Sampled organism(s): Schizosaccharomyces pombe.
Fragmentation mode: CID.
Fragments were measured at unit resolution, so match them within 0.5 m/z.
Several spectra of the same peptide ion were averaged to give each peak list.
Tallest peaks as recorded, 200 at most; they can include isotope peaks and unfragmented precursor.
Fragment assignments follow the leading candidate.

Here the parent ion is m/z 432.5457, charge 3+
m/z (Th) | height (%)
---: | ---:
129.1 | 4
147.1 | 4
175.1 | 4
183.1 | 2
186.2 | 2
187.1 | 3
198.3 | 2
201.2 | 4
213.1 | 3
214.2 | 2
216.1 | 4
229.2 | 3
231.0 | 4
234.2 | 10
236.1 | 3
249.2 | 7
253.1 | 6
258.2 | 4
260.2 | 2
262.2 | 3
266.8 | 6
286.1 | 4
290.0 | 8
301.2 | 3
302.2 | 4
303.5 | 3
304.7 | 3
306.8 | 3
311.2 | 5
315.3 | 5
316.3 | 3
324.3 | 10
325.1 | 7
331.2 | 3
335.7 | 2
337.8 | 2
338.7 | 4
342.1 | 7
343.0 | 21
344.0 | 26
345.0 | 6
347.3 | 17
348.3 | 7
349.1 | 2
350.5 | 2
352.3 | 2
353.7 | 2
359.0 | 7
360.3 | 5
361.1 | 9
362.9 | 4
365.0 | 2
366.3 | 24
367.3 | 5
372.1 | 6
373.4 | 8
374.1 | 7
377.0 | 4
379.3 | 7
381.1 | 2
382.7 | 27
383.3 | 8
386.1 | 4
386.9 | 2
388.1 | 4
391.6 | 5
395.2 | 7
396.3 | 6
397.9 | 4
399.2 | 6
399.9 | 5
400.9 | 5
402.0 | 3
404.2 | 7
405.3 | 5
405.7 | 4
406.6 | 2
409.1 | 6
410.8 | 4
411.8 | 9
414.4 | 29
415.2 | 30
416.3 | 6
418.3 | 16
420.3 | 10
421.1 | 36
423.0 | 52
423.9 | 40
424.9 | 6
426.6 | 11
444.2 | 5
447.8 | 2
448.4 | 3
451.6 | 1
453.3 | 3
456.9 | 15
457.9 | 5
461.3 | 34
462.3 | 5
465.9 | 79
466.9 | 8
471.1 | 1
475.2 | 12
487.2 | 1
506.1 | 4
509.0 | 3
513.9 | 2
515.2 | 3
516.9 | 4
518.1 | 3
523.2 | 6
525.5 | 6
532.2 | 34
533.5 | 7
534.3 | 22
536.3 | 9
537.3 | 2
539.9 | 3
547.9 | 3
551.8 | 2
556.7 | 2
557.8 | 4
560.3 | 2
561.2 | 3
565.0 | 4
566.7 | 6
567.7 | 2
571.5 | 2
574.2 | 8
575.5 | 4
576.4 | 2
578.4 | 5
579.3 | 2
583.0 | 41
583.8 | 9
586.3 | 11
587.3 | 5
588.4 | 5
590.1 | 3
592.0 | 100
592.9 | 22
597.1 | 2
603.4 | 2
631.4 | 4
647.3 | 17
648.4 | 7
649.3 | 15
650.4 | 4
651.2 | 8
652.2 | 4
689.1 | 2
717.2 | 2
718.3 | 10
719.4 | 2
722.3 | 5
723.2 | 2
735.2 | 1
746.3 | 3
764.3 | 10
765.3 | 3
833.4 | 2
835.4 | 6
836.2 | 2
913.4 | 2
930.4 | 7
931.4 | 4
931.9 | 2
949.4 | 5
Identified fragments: y11++ = 592.0, y9++ = 465.9, y11-H2O++ = 583.0, y5 or b10++ = 532.2, y4 = 461.3, b7++ = 382.7, b3 = 366.3, y10++ = 534.3, y3 = 347.3, y6 = 647.3, b8++ = 418.3, y9-H2O++ = 456.9, b6 = 649.3, b9++ = 475.2, p-H2O+++ = 426.6, y2 = 234.2, b7 = 764.3, y7 = 718.3, y6++ = 324.3, b5++ = 290.0, y6 13C = 648.4, b8 = 835.4, y4 13C = 462.3, b3 13C = 367.3, b9 = 949.4, y1 = 147.1, b6 13C = 650.4, b2 = 229.2, b7 13C = 765.3, y8 = 833.4, y7 13C = 719.4
Peptide: IDHPDADANISK [99%]
Mods: none | Elemental formula: C54H86N16O21 | Theoretical neutral mass: 1294.6153 Da | Intensity explained: 41% | Bond coverage: 11 of 11 | Organism: Schizosaccharomyces pombe | Order not fixed by the main ion series: none